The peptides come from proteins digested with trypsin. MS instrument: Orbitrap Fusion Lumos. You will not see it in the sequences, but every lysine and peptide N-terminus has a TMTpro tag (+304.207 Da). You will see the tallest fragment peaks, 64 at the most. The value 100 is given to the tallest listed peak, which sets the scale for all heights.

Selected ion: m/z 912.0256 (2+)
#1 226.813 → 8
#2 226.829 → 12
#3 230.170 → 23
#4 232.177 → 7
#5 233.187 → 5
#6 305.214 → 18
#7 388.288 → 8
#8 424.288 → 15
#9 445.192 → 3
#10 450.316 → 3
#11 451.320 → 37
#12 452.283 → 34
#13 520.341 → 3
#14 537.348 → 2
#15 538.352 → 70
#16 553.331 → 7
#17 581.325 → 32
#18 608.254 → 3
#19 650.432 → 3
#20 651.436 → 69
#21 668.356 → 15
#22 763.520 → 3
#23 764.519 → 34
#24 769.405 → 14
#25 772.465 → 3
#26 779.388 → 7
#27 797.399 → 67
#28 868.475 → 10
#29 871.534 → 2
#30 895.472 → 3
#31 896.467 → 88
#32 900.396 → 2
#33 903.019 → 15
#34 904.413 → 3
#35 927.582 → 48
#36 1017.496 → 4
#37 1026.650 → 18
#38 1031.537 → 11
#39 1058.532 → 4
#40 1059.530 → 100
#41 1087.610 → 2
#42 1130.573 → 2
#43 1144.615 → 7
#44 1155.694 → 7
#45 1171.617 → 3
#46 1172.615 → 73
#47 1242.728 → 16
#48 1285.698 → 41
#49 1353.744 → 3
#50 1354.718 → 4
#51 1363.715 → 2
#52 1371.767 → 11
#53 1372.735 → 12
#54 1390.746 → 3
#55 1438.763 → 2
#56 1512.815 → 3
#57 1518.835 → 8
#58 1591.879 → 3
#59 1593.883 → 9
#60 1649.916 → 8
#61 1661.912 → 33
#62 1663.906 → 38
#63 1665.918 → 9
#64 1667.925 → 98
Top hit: FESEVYILSK
Match confidence: 99%
PTMs: only the fixed ones | Formula: C73[13C]14H137N13[15N]4O24 | Monoisotopic mass: 1822.0373 Da | Explained intensity: 73% | Bonds covered: 9 of 9 | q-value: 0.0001 | Measured neutral mass: 1822.037 Da
Fragment assignments: 451.320 (y1), 538.352 (y2), 651.436 (y3), 764.519 (y4), 927.582 (y5), 1026.650 (y6), 1155.694 (y7), 1242.728 (y8), 1371.767 (y9), 452.283 (b1), 581.325 (b2), 668.356 (b3), 797.399 (b4), 896.467 (b5), 1059.530 (b6), 1172.615 (b7), 1285.698 (b8), 1372.735 (b9), 520.341 (y2-18), 779.388 (b4-18), 1354.718 (b9-18), 424.288 (a1), 553.331 (a2), 769.405 (a4), 868.475 (a5), 1031.537 (a6), 1144.615 (a7), 903.019 (p-18^2), 445.192 (int(ESEV)), 305.214 (intact tag)